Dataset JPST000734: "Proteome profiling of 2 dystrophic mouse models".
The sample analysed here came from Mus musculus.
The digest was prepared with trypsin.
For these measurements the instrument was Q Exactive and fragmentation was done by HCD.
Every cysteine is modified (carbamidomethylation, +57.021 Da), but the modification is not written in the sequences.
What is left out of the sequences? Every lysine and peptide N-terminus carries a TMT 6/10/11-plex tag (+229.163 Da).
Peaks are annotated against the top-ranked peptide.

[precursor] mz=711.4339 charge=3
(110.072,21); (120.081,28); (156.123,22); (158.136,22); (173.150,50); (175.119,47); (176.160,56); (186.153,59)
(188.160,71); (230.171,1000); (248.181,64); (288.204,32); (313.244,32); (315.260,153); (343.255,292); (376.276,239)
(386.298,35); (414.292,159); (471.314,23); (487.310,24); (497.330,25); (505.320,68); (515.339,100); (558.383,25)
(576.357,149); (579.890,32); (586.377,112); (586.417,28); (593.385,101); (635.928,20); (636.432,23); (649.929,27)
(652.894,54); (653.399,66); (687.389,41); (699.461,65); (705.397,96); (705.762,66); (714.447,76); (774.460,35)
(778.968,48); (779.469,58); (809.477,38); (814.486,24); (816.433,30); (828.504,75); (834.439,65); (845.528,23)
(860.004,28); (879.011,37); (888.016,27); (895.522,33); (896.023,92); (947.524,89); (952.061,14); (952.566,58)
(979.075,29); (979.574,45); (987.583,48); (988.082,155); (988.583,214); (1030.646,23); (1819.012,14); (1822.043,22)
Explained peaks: 230.171 whole tag, 315.260 a1, 343.255 b1, 376.276 y1, 386.298 a2, 414.292 b2, 487.310 y2-H2O, 497.330 b3-H2O, 505.320 y2, 515.339 b3, 558.383 a4, 576.357 y3, 586.377 b4, 593.385 b7 2+, 649.929 b8 2+, 652.894 y7 2+, 653.399 y7 2+ 13C, 687.389 y4-H2O, 699.461 b5, 705.397 y4, 705.762 precursor-NH3 3+, 714.447 b9 2+, 778.968 b10 2+, 779.469 b10 2+ 13C, 809.477 y10 2+, 814.486 b11 2+, 816.433 y5-H2O, 828.504 b6, 834.439 y5, 860.004 y11 2+, 879.011 b12 2+, 895.522 y12 2+, 947.524 y6
Sequences that fit:
  LATALQ(deam)KLEEAEK (confident, 99%)
Formula: C87[13C]12H169N18[15N]3O29
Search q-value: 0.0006